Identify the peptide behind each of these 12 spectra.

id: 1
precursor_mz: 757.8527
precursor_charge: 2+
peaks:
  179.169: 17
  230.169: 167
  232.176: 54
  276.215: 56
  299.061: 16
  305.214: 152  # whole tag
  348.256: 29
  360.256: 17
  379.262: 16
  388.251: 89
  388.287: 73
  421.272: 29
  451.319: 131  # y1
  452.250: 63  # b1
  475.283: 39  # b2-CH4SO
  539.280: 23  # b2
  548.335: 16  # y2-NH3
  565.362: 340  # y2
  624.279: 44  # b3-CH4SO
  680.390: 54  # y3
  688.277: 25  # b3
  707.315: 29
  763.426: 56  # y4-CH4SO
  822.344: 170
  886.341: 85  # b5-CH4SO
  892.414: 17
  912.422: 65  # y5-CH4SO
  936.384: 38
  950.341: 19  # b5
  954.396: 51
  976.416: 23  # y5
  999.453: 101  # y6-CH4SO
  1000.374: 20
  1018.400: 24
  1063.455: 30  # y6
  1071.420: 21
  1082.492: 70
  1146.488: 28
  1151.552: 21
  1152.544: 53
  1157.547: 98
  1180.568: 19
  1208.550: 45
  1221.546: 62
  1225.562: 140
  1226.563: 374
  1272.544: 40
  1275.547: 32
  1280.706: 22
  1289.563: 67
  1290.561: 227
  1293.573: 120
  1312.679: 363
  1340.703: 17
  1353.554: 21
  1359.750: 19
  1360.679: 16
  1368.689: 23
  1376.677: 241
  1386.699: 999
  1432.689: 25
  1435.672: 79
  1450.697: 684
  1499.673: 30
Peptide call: [+304.2071]-M[+15.9949]SC[+45.9877]M[+15.9949]DNK[+304.2071]
Match confidence: probable
Organism: Mus musculus

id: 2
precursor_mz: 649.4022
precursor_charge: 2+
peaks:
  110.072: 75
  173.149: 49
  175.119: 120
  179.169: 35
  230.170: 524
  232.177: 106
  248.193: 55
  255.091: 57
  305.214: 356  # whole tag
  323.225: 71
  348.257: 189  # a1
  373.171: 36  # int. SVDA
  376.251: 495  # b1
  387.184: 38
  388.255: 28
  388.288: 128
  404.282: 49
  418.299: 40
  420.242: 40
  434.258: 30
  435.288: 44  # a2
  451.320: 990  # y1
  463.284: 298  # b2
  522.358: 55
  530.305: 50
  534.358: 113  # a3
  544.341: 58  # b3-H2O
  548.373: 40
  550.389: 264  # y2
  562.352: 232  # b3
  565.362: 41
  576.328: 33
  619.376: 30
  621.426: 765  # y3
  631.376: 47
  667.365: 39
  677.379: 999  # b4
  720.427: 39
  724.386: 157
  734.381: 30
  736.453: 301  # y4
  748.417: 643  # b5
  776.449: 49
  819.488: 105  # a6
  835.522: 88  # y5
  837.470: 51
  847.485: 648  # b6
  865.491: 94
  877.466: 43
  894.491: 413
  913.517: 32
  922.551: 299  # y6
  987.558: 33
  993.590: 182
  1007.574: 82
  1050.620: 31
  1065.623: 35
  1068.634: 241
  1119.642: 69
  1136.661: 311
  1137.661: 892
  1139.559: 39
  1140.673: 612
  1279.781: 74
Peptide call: [TMTpro]-ASVDAVK[TMTpro]
Match confidence: secure
Formula: C45[13C]14H102N10[15N]4O17 | Monoisotopic mass: 1296.7898 Da | Cleavages seen: 6 of 6 | Organism: Mus musculus | Order not shown by the fragments: none

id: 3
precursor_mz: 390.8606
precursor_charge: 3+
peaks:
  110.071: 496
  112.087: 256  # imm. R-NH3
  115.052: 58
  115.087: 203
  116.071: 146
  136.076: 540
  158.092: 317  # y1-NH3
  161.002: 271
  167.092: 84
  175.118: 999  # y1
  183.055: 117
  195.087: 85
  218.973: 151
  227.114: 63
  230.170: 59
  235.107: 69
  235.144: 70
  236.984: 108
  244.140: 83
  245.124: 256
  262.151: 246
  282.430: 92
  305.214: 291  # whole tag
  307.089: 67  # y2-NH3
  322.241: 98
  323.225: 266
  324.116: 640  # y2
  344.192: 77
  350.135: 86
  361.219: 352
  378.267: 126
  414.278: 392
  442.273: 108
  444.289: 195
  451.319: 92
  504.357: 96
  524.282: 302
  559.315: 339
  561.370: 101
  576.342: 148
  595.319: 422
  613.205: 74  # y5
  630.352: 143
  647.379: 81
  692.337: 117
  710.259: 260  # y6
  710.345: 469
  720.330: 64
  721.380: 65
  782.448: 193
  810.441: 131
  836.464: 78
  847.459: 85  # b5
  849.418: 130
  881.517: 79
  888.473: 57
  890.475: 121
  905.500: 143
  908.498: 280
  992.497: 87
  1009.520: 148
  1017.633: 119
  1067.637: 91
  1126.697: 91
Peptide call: [+304.2071]-RPSSDC[+45.9877]R
Match confidence: probable
Organism: Mus musculus

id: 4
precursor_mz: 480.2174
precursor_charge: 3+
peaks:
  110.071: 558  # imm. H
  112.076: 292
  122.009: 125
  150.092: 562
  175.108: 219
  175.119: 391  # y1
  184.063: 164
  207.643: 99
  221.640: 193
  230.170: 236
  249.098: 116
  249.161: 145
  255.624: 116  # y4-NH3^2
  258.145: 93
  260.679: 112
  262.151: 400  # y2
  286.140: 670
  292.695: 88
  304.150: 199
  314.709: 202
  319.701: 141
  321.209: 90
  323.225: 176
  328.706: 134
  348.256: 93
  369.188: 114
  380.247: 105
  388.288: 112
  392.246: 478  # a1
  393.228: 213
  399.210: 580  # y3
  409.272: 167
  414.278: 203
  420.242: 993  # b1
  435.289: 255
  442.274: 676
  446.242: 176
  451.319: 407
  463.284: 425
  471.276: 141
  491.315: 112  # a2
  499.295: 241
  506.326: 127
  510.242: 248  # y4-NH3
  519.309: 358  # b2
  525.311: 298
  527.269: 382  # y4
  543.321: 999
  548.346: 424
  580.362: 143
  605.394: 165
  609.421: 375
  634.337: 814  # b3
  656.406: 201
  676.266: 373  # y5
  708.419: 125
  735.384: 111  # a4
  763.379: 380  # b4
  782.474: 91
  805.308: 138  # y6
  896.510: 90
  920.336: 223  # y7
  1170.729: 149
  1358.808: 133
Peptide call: [+304.2071]-DVDEC[+45.9877]QHSR
Match confidence: probable
Organism: Mus musculus

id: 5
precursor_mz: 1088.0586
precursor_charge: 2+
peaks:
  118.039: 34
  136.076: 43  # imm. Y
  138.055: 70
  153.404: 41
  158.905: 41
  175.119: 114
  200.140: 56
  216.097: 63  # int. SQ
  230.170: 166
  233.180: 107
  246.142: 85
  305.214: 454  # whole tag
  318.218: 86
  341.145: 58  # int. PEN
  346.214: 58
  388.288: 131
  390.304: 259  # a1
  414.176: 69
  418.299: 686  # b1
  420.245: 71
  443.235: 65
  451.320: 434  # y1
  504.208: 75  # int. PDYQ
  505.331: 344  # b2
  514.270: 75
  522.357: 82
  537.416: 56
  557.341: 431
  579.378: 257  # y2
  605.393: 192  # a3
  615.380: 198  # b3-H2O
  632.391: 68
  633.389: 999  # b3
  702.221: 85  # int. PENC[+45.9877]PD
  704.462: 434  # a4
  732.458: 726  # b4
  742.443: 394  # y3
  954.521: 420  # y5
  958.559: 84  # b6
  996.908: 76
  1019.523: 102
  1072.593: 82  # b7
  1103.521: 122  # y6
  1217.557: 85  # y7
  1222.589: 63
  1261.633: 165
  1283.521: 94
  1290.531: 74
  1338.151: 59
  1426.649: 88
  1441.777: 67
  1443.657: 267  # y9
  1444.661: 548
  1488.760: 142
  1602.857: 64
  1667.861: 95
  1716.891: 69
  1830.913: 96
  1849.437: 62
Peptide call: [+304.2071]-LSQVPENC[+45.9877]PDYQK[+304.2071]
Match confidence: probable
Organism: Mus musculus

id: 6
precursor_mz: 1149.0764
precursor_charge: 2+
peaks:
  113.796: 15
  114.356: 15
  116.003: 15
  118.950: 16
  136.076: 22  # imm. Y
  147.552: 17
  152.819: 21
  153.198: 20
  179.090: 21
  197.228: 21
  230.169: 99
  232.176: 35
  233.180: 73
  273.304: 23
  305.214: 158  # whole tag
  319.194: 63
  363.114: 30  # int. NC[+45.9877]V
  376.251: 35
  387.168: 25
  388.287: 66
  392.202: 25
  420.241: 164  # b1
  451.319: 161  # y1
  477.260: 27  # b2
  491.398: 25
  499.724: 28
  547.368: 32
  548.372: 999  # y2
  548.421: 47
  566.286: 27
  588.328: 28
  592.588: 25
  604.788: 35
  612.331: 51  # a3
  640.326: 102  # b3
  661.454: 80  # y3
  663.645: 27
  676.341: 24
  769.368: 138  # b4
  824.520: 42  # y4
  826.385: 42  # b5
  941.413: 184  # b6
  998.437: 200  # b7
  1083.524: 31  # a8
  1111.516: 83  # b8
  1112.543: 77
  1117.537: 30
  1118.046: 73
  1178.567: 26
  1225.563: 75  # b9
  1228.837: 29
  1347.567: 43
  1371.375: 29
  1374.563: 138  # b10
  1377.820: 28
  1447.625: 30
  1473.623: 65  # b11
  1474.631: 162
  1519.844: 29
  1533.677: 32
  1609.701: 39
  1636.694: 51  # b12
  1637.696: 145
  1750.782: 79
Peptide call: [+304.2071]-DGYEGDGLNC[+45.9877]VYIPK[+304.2071]
Match confidence: probable
Organism: Mus musculus

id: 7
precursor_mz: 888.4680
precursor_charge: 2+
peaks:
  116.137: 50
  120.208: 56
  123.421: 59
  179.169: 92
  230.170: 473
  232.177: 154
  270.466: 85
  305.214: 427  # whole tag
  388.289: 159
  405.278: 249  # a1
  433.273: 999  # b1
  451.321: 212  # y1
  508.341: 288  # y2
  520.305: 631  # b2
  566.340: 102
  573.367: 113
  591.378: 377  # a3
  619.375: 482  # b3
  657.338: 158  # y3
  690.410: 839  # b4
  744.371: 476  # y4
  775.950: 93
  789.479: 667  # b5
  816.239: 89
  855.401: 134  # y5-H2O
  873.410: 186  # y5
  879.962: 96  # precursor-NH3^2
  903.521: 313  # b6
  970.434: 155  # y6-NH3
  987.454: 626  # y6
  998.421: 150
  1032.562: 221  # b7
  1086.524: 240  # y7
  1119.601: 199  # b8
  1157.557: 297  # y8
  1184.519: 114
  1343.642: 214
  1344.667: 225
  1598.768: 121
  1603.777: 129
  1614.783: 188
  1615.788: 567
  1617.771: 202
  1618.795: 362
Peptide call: [+304.2071]-QSVAVNESC[+45.9877]GK[+304.2071]
Match confidence: probable
Organism: Mus musculus

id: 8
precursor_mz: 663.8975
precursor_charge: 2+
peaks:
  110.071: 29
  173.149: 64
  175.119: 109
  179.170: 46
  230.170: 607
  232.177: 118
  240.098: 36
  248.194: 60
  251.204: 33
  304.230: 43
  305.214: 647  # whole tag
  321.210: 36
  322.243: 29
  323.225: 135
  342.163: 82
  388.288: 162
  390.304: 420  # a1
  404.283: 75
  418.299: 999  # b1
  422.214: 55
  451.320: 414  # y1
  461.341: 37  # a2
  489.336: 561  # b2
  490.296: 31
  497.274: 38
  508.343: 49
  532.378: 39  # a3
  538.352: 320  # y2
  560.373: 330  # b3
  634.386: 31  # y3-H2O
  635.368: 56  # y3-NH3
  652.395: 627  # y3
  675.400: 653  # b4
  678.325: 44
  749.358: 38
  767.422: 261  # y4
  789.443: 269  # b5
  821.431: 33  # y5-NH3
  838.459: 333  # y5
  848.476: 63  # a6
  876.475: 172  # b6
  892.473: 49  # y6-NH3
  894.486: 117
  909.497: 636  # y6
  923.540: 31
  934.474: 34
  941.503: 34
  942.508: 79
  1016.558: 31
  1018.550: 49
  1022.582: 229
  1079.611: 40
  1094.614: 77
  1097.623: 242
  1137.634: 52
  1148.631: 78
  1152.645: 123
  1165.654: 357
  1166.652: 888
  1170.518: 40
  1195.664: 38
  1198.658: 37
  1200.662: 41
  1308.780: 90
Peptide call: [TMTpro]-LAADNSK[TMTpro]
Match confidence: secure
Formula: C45[13C]14H101N11[15N]4O18 | Monoisotopic mass: 1325.7800 Da | Cleavages seen: 6 of 6 | Organism: Mus musculus | Order not shown by the fragments: none

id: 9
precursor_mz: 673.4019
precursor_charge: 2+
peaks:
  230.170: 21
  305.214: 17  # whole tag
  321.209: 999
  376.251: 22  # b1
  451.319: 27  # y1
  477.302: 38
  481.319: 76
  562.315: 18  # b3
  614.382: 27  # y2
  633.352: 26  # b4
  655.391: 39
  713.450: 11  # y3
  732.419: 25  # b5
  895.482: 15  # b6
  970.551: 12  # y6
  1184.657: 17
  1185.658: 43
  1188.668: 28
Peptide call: [TMTpro]-AGEAVYK[TMTpro]
Match confidence: probable
Formula: C49[13C]14H102N10[15N]4O17 | Monoisotopic mass: 1344.7898 Da | Cleavages seen: 5 of 6 | Organism: Mus musculus | Order not shown by the fragments: G2-E3

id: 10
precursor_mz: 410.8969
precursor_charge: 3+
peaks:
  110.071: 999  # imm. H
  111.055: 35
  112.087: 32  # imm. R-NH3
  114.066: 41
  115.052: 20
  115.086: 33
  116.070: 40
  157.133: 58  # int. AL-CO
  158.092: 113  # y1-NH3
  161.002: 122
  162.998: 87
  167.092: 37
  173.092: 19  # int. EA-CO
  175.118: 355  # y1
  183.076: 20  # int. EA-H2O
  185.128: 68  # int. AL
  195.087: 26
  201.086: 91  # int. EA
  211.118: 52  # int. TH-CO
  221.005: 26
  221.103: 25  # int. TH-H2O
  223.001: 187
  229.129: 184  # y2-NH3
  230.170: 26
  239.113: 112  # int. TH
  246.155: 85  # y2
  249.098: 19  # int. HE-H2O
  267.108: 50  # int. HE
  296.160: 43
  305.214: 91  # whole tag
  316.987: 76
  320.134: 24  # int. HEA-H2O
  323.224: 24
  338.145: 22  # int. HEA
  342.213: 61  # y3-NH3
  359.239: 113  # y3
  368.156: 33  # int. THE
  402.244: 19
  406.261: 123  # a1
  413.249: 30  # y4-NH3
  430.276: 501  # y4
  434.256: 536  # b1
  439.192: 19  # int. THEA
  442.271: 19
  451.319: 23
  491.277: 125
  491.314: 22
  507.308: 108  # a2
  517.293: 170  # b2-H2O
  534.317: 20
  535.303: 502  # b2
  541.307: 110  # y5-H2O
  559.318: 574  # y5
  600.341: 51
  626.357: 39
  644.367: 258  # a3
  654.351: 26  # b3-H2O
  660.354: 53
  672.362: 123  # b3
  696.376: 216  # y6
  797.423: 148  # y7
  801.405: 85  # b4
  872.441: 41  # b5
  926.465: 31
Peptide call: [TMTpro]-ETHEALAR
Match confidence: secure
Formula: C46[13C]7H88N14[15N]2O17 | Monoisotopic mass: 1229.6689 Da | Cleavages seen: 7 of 7 | Organism: Mus musculus | Order not shown by the fragments: none

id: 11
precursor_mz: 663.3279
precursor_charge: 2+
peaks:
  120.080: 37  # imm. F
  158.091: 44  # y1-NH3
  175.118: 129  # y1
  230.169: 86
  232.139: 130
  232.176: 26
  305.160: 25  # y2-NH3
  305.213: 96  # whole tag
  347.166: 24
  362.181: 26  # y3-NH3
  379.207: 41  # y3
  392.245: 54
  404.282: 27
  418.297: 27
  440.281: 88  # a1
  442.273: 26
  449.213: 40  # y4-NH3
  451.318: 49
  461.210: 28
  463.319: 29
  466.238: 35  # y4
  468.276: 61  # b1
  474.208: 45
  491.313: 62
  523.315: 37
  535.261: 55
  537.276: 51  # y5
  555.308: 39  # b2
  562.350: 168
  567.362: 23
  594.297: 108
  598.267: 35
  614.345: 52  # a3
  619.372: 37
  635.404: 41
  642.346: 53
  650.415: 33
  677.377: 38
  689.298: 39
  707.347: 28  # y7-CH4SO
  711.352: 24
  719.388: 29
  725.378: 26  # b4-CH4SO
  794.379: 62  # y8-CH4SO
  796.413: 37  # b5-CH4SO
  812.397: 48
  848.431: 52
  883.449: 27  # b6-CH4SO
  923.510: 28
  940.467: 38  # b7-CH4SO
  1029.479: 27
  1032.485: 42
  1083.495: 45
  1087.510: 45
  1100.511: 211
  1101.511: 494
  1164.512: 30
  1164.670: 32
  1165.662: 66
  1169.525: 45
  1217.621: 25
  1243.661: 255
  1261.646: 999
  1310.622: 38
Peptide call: [TMTpro]-YSSM[Oxidation]ASGFR
Match confidence: probable
Formula: C51[13C]7H89N13[15N]2O18S | Monoisotopic mass: 1324.6406 Da | Cleavages seen: 6 of 8 | Organism: Mus musculus | Order not shown by the fragments: S3-M4, G7-F8

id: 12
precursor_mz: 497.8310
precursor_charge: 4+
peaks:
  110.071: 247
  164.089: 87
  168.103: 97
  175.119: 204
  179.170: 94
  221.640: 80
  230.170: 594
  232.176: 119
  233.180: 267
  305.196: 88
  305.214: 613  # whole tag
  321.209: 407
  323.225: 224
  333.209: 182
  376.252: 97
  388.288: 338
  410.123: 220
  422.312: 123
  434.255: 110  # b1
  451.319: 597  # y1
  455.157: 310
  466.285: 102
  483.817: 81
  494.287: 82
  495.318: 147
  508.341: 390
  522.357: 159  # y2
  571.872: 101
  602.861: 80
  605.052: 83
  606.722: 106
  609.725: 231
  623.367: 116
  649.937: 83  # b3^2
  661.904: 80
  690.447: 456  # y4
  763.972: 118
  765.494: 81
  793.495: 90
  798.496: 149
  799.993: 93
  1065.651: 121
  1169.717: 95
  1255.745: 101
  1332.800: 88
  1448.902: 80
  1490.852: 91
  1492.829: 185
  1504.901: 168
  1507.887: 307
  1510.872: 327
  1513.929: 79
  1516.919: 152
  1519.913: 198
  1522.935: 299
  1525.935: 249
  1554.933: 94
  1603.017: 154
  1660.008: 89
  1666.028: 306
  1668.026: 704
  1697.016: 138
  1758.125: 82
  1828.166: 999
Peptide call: [TMTpro]-EK[TMTpro]K[TMTpro]PAAK[TMTpro]
Match confidence: probable
Formula: C66[13C]28H162N14[15N]8O22 | Monoisotopic mass: 1987.2936 Da | Cleavages seen: 4 of 6 | Organism: Mus musculus | Order not shown by the fragments: P4-A5

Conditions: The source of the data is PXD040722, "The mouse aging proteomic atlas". Organism: Mus musculus. Proteomic atlas of aging across eight mouse tissues (aorta, brain, heart, kidney, liver, lung, gastrocnemius muscle, abdominal skin) from male mice aged 6, 15, 24 and 30 months, with 4 biological replicates per age. Whole-tissue lysates and, for five tissues, a low-soluble protein-enriched fraction were analysed with TMT16plex labelling, so each multiplexed run combines all ages. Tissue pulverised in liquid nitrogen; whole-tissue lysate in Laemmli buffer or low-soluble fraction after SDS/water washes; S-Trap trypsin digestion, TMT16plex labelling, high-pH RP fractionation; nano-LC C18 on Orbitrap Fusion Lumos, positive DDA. Digested with trypsin. The data come from Orbitrap Fusion Lumos.